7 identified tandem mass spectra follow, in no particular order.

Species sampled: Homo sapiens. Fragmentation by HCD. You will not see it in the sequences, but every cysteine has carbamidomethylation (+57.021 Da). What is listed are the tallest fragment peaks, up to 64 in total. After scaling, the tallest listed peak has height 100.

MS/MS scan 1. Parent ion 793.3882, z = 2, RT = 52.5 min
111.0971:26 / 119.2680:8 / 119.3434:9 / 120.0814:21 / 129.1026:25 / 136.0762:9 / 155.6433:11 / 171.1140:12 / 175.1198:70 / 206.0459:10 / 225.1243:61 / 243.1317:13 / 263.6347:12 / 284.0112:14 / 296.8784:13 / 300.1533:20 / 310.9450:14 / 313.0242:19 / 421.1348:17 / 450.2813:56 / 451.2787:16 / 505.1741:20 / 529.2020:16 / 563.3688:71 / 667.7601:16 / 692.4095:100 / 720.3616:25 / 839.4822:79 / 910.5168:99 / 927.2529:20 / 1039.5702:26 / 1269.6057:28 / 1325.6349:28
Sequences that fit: {"SLGCQ[Deamidated]EAFEIFKR": "confident, 98%"}
Precursor error: +0.8 ppm | Explained intensity: 54% | Cleavages seen: 7 of 12
Matched peaks:
111.0971:26 "none" / 119.2680:8 "none" / 119.3434:9 "none" / 120.0814:21 "immonium F" / 129.1026:25 "none" / 136.0762:9 "none" / 155.6433:11 "none" / 171.1140:12 "internal LG" / 175.1198:70 "y1" / 206.0459:10 "none" / 225.1243:61 "none" / 243.1317:13 "none" / 263.6347:12 "none" / 284.0112:14 "none" / 296.8784:13 "none" / 300.1533:20 "none" / 310.9450:14 "none" / 313.0242:19 "none" / 421.1348:17 "none" / 450.2813:56 "y3" / 451.2787:16 "none" / 505.1741:20 "none" / 529.2020:16 "none" / 563.3688:71 "y4" / 667.7601:16 "none" / 692.4095:100 "y5" / 720.3616:25 "none" / 839.4822:79 "y6" / 910.5168:99 "y7" / 927.2529:20 "none" / 1039.5702:26 "y8" / 1269.6057:28 "none" / 1325.6349:28 "none"

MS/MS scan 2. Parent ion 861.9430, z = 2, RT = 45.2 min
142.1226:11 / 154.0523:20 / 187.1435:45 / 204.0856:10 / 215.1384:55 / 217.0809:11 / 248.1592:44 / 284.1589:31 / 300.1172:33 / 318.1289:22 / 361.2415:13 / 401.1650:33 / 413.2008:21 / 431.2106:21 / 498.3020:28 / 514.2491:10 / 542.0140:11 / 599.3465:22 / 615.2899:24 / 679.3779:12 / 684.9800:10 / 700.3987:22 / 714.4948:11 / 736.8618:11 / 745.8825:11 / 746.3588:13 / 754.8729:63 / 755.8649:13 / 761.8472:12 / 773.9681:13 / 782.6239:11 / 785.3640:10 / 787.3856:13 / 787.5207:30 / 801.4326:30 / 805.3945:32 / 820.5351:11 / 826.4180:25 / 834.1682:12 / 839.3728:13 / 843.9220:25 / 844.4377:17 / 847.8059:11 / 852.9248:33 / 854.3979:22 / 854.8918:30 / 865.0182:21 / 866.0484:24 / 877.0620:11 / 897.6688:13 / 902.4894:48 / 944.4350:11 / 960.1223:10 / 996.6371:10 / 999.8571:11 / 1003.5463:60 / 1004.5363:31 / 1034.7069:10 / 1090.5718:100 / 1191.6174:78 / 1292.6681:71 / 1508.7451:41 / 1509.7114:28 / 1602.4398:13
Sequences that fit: {"ITSETTSTTTTTHITK": "confident, 99%"}
Precursor error: +1.8 ppm | Explained intensity: 62% | Cleavages seen: 13 of 15
Matched peaks:
142.1226:11 "none" / 154.0523:20 "none" / 187.1435:45 "a2" / 204.0856:10 "none" / 215.1384:55 "b2" / 217.0809:11 "internal SE" / 248.1592:44 "y2" / 284.1589:31 "b3-18" / 300.1172:33 "internal TSE-18" / 318.1289:22 "internal TSE" / 361.2415:13 "y3" / 401.1650:33 "none" / 413.2008:21 "b4-18" / 431.2106:21 "b4" / 498.3020:28 "y4" / 514.2491:10 "b5-18" / 542.0140:11 "none" / 599.3465:22 "y5" / 615.2899:24 "b6-18" / 679.3779:12 "none" / 684.9800:10 "none" / 700.3987:22 "y6" / 714.4948:11 "none" / 736.8618:11 "none" / 745.8825:11 "none" / 746.3588:13 "y14-17(2+)" / 754.8729:63 "y14(2+)" / 755.8649:13 "none" / 761.8472:12 "none" / 773.9681:13 "none" / 782.6239:11 "none" / 785.3640:10 "none" / 787.3856:13 "none" / 787.5207:30 "none" / 801.4326:30 "y7" / 805.3945:32 "y15(2+)" / 820.5351:11 "none" / 826.4180:25 "none" / 834.1682:12 "none" / 839.3728:13 "none" / 843.9220:25 "none" / 844.4377:17 "none" / 847.8059:11 "none" / 852.9248:33 "parent-18(2+)" / 854.3979:22 "none" / 854.8918:30 "none" / 865.0182:21 "none" / 866.0484:24 "none" / 877.0620:11 "none" / 897.6688:13 "none" / 902.4894:48 "y8" / 944.4350:11 "none" / 960.1223:10 "none" / 996.6371:10 "none" / 999.8571:11 "none" / 1003.5463:60 "y9" / 1004.5363:31 "none" / 1034.7069:10 "none" / 1090.5718:100 "y10" / 1191.6174:78 "y11" / 1292.6681:71 "y12" / 1508.7451:41 "y14" / 1509.7114:28 "none" / 1602.4398:13 "none"

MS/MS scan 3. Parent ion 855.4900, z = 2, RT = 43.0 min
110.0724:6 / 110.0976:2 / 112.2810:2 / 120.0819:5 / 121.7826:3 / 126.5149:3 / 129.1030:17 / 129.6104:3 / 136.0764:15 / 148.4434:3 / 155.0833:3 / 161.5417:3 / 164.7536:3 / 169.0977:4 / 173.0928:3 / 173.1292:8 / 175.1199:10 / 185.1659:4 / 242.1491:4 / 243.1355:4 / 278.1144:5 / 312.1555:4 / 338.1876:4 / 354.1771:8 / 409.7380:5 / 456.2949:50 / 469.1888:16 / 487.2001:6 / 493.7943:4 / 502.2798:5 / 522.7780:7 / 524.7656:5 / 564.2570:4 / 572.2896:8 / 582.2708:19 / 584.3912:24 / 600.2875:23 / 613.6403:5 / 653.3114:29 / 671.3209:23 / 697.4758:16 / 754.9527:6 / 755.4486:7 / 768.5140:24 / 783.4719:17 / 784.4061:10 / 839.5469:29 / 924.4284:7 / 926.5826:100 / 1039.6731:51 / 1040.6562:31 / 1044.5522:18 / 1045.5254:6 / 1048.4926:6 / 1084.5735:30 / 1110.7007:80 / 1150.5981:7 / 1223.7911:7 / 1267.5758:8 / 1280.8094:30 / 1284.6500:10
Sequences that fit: {"SGGPMGLAISAALKPALR": "confident, 99%"}
Precursor error: -0.2 ppm | Explained intensity: 69% | Cleavages seen: 13 of 17
Matched peaks:
110.0724:6 "none" / 110.0976:2 "none" / 112.2810:2 "none" / 120.0819:5 "none" / 121.7826:3 "none" / 126.5149:3 "none" / 129.1030:17 "none" / 129.6104:3 "none" / 136.0764:15 "none" / 148.4434:3 "none" / 155.0833:3 "internal GP" / 161.5417:3 "none" / 164.7536:3 "none" / 169.0977:4 "internal PA" / 173.0928:3 "none" / 173.1292:8 "none" / 175.1199:10 "y1" / 185.1659:4 "none" / 242.1491:4 "internal GLA" / 243.1355:4 "none" / 278.1144:5 "none" / 312.1555:4 "none" / 338.1876:4 "none" / 354.1771:8 "none" / 409.7380:5 "none" / 456.2949:50 "y4" / 469.1888:16 "b6-18" / 487.2001:6 "b6" / 493.7943:4 "none" / 502.2798:5 "none" / 522.7780:7 "none" / 524.7656:5 "none" / 564.2570:4 "none" / 572.2896:8 "a7" / 582.2708:19 "b7-18" / 584.3912:24 "y5" / 600.2875:23 "b7" / 613.6403:5 "none" / 653.3114:29 "b8-18" / 671.3209:23 "b8" / 697.4758:16 "y6" / 754.9527:6 "y15(2+)" / 755.4486:7 "y15(2+) M+1" / 768.5140:24 "y7" / 783.4719:17 "y16(2+)" / 784.4061:10 "b9" / 839.5469:29 "y8" / 924.4284:7 "none" / 926.5826:100 "y9" / 1039.6731:51 "y10" / 1040.6562:31 "none" / 1044.5522:18 "none" / 1045.5254:6 "none" / 1048.4926:6 "none" / 1084.5735:30 "none" / 1110.7007:80 "y11" / 1150.5981:7 "none" / 1223.7911:7 "y12" / 1267.5758:8 "none" / 1280.8094:30 "y13" / 1284.6500:10 "none"

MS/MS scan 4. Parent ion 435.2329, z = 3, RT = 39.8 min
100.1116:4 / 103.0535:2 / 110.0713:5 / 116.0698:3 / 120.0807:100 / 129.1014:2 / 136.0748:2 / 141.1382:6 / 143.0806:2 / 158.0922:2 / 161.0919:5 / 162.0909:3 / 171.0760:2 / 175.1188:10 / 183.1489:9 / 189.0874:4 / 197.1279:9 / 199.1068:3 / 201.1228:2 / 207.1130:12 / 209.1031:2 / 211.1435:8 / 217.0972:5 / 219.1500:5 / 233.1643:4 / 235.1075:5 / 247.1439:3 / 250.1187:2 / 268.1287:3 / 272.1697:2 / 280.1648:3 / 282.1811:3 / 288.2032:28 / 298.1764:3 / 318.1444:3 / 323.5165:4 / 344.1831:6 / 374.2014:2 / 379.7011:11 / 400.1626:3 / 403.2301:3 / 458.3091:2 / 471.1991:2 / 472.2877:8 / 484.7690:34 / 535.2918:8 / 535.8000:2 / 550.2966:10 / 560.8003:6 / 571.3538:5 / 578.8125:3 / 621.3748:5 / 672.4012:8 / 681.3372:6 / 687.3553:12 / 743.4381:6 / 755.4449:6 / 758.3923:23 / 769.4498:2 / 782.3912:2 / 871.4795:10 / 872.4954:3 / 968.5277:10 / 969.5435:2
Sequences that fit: {"FSTPLAHFDLR": "confident, 99%"}
Precursor error: +3.7 ppm | Explained intensity: 74% | Cleavages seen: 10 of 10
Matched peaks:
100.1116:4 "none" / 103.0535:2 "none" / 110.0713:5 "immonium H" / 116.0698:3 "none" / 120.0807:100 "immonium F" / 129.1014:2 "none" / 136.0748:2 "none" / 141.1382:6 "none" / 143.0806:2 "none" / 158.0922:2 "y1-17" / 161.0919:5 "internal ST-28" / 162.0909:3 "none" / 171.0760:2 "internal ST-18" / 175.1188:10 "y1" / 183.1489:9 "internal PL-28" / 189.0874:4 "internal ST" / 197.1279:9 "none" / 199.1068:3 "internal TP" / 201.1228:2 "none" / 207.1130:12 "a2" / 209.1031:2 "internal AH" / 211.1435:8 "internal PL" / 217.0972:5 "b2-18" / 219.1500:5 "none" / 233.1643:4 "none" / 235.1075:5 "b2" / 247.1439:3 "none" / 250.1187:2 "none" / 268.1287:3 "none" / 272.1697:2 "none" / 280.1648:3 "none" / 282.1811:3 "internal PLA" / 288.2032:28 "y2" / 298.1764:3 "none" / 318.1444:3 "b3-18" / 323.5165:4 "y8(3+)" / 344.1831:6 "y5(2+)" / 374.2014:2 "none" / 379.7011:11 "y6(2+)" / 400.1626:3 "internal HFD" / 403.2301:3 "y3" / 458.3091:2 "none" / 471.1991:2 "internal AHFD" / 472.2877:8 "none" / 484.7690:34 "y8(2+)" / 535.2918:8 "y9(2+)" / 535.8000:2 "none" / 550.2966:10 "y4" / 560.8003:6 "none" / 571.3538:5 "none" / 578.8125:3 "y10(2+)" / 621.3748:5 "none" / 672.4012:8 "none" / 681.3372:6 "internal PLAHFD" / 687.3553:12 "y5" / 743.4381:6 "none" / 755.4449:6 "none" / 758.3923:23 "y6" / 769.4498:2 "none" / 782.3912:2 "none" / 871.4795:10 "y7" / 872.4954:3 "none" / 968.5277:10 "y8" / 969.5435:2 "none"

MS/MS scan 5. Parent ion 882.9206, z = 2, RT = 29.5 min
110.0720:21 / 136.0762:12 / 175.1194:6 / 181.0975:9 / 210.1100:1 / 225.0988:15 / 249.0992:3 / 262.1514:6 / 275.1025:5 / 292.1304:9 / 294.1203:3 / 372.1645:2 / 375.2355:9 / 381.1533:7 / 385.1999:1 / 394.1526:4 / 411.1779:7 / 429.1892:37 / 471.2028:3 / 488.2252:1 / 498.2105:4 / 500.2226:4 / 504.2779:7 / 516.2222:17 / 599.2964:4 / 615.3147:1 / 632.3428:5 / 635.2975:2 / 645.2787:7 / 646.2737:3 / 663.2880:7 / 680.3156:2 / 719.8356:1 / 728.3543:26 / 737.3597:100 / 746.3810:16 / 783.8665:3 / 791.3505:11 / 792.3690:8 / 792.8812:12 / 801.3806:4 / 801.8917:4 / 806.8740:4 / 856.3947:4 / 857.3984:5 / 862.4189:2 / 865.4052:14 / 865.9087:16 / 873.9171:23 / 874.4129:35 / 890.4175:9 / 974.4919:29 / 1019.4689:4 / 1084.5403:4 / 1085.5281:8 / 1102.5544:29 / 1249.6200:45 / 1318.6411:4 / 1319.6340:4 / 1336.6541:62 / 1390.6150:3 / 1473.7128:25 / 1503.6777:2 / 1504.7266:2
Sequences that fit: {"YQHSFQVENQELSR": "confident, 99%"}
Precursor error: +2.2 ppm | Explained intensity: 83% | Cleavages seen: 13 of 13
Matched peaks:
110.0720:21 "immonium H" / 136.0762:12 "immonium Y" / 175.1194:6 "y1" / 181.0975:9 "none" / 210.1100:1 "none" / 225.0988:15 "internal HS" / 249.0992:3 "none" / 262.1514:6 "y2" / 275.1025:5 "b2-17" / 292.1304:9 "b2" / 294.1203:3 "none" / 372.1645:2 "internal HSF" / 375.2355:9 "y3" / 381.1533:7 "none" / 385.1999:1 "none" / 394.1526:4 "none" / 411.1779:7 "b3-18" / 429.1892:37 "b3" / 471.2028:3 "none" / 488.2252:1 "a4" / 498.2105:4 "b4-18" / 500.2226:4 "internal QHSF" / 504.2779:7 "y4" / 516.2222:17 "b4" / 599.2964:4 "none" / 615.3147:1 "y5-17" / 632.3428:5 "y5" / 635.2975:2 "a5" / 645.2787:7 "b5-18" / 646.2737:3 "none" / 663.2880:7 "b5" / 680.3156:2 "none" / 719.8356:1 "none" / 728.3543:26 "none" / 737.3597:100 "y12(2+)" / 746.3810:16 "y6" / 783.8665:3 "none" / 791.3505:11 "b6" / 792.3690:8 "none" / 792.8812:12 "y13-17(2+)" / 801.3806:4 "y13(2+)" / 801.8917:4 "none" / 806.8740:4 "none" / 856.3947:4 "none" / 857.3984:5 "none" / 862.4189:2 "a7" / 865.4052:14 "none" / 865.9087:16 "none" / 873.9171:23 "parent-18(2+)" / 874.4129:35 "parent-17(2+)" / 890.4175:9 "b7" / 974.4919:29 "y8" / 1019.4689:4 "b8" / 1084.5403:4 "y9-18" / 1085.5281:8 "y9-17" / 1102.5544:29 "y9" / 1249.6200:45 "y10" / 1318.6411:4 "y11-18" / 1319.6340:4 "y11-17" / 1336.6541:62 "y11" / 1390.6150:3 "b11" / 1473.7128:25 "y12" / 1503.6777:2 "b12" / 1504.7266:2 "none"

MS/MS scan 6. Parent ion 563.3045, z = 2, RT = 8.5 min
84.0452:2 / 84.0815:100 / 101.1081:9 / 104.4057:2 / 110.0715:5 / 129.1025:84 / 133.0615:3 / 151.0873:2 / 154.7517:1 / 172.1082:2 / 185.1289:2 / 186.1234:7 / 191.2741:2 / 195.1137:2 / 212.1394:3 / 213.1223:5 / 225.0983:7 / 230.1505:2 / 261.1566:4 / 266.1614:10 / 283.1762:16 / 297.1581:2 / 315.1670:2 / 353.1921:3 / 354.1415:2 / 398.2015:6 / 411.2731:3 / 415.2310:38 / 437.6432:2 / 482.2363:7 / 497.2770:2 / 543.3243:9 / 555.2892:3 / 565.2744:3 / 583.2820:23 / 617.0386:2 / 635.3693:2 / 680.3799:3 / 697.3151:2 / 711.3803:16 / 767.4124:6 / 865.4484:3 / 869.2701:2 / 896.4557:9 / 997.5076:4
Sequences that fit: {"KTESHKPGKN": "confident, 99%"}
Precursor error: +0.6 ppm | Explained intensity: 69% | Cleavages seen: 8 of 9
Matched peaks:
84.0452:2 "immonium E-18" / 84.0815:100 "immonium K-17" / 101.1081:9 "a1" / 104.4057:2 "none" / 110.0715:5 "immonium H" / 129.1025:84 "none" / 133.0615:3 "y1" / 151.0873:2 "none" / 154.7517:1 "none" / 172.1082:2 "none" / 185.1289:2 "none" / 186.1234:7 "none" / 191.2741:2 "none" / 195.1137:2 "none" / 212.1394:3 "b2-18" / 213.1223:5 "b2-17" / 225.0983:7 "none" / 230.1505:2 "b2" / 261.1566:4 "y2" / 266.1614:10 "none" / 283.1762:16 "internal KPG" / 297.1581:2 "none" / 315.1670:2 "none" / 353.1921:3 "internal SHK" / 354.1415:2 "internal ESH" / 398.2015:6 "y4-17" / 411.2731:3 "internal KPGK" / 415.2310:38 "y4" / 437.6432:2 "none" / 482.2363:7 "internal ESHK" / 497.2770:2 "b9(2+)" / 543.3243:9 "y5" / 555.2892:3 "a5" / 565.2744:3 "b5-18" / 583.2820:23 "b5" / 617.0386:2 "none" / 635.3693:2 "none" / 680.3799:3 "y6" / 697.3151:2 "none" / 711.3803:16 "b6" / 767.4124:6 "y7" / 865.4484:3 "b8" / 869.2701:2 "none" / 896.4557:9 "y8" / 997.5076:4 "y9"

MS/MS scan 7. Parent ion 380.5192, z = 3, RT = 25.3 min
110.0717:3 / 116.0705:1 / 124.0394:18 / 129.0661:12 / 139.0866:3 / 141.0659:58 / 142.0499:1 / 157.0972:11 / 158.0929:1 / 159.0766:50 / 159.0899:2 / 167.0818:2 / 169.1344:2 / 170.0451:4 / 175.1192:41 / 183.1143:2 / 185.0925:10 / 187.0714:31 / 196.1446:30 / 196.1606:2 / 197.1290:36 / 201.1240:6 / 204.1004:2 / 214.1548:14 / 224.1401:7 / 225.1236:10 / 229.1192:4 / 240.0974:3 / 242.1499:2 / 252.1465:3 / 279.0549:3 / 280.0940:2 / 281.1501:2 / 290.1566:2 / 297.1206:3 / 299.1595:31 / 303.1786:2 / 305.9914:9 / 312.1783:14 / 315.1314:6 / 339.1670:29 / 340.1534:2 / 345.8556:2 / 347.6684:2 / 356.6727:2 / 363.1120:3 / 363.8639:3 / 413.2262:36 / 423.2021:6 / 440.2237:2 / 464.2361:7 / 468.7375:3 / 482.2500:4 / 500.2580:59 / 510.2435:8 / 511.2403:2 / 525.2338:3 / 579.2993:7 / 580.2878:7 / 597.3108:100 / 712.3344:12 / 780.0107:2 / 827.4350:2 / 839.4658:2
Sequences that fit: {"GEQIDPSTHR": "confident, 99%"}
Precursor error: -0.8 ppm | Explained intensity: 62% | Cleavages seen: 8 of 9
Matched peaks:
110.0717:3 "immonium H" / 116.0705:1 "none" / 124.0394:18 "none" / 129.0661:12 "none" / 139.0866:3 "none" / 141.0659:58 "none" / 142.0499:1 "none" / 157.0972:11 "internal PS-28" / 158.0929:1 "y1-17" / 159.0766:50 "a2" / 159.0899:2 "none" / 167.0818:2 "internal PS-18" / 169.1344:2 "none" / 170.0451:4 "none" / 175.1192:41 "y1" / 183.1143:2 "none" / 185.0925:10 "internal PS" / 187.0714:31 "b2" / 196.1446:30 "none" / 196.1606:2 "none" / 197.1290:36 "none" / 201.1240:6 "internal ID-28" / 204.1004:2 "none" / 214.1548:14 "internal QI-28" / 224.1401:7 "none" / 225.1236:10 "none" / 229.1192:4 "internal ID" / 240.0974:3 "none" / 242.1499:2 "internal QI" / 252.1465:3 "none" / 279.0549:3 "none" / 280.0940:2 "none" / 281.1501:2 "none" / 290.1566:2 "y5-18(2+)" / 297.1206:3 "b3-18" / 299.1595:31 "y5(2+)" / 303.1786:2 "none" / 305.9914:9 "none" / 312.1783:14 "y2" / 315.1314:6 "b3" / 339.1670:29 "none" / 340.1534:2 "none" / 345.8556:2 "none" / 347.6684:2 "y6-18(2+)" / 356.6727:2 "y6(2+)" / 363.1120:3 "none" / 363.8639:3 "none" / 413.2262:36 "y3" / 423.2021:6 "internal PSTH" / 440.2237:2 "none" / 464.2361:7 "none" / 468.7375:3 "none" / 482.2500:4 "y4-18" / 500.2580:59 "y4" / 510.2435:8 "none" / 511.2403:2 "none" / 525.2338:3 "b5-18" / 579.2993:7 "y5-18" / 580.2878:7 "y5-17" / 597.3108:100 "y5" / 712.3344:12 "y6" / 780.0107:2 "none" / 827.4350:2 "none" / 839.4658:2 "none"